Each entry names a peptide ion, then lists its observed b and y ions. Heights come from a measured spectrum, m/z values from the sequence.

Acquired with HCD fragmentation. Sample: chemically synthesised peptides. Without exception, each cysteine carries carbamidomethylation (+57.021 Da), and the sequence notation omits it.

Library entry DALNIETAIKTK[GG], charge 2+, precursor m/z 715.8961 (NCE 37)
187.071 50 b2
261.156 24 y1
300.155 44 b3
362.203 59 y2
388.237 1 y6^2
414.198 40 b4
490.298 100 y3
527.282 12 b5
566.322 1 y9^2
603.382 32 y4
674.420 23 y5
775.467 41 y6
904.510 41 y7
1017.594 17 y8
1131.637 11 y9

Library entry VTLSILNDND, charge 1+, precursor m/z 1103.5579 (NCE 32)
201.123 90 b2
248.088 24 y2
314.207 69 b3
363.115 26 y3
401.239 100 b4
477.158 24 y4
514.324 43 b5
590.242 55 y5
627.408 14 b6
703.326 10 y6
856.477 7 b8

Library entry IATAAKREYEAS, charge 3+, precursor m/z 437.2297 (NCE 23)
106.050 21 y1
177.087 6 y2
185.128 34 b2
286.176 3 b3
477.238 3 y8^2
512.757 7 y9^2
563.280 100 y10^2
567.301 7 b10^2
598.799 92 y11^2
602.820 16 b11^2

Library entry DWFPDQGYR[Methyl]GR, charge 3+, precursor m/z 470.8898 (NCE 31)
175.119 2 y1
232.140 2 y2
302.114 24 b2
375.704 50 y6^2
433.217 12 y7^2
481.744 100 y8^2
555.278 71 y9^2
622.342 1 y5
865.427 1 y7

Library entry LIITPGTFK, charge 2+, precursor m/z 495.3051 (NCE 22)
227.175 82 b2
275.155 1 y5^2
340.259 7 b3
382.221 6 y7^2
438.763 3 y8^2
441.307 4 b4
549.303 21 y5
650.351 23 y6
763.435 100 y7
876.519 4 y8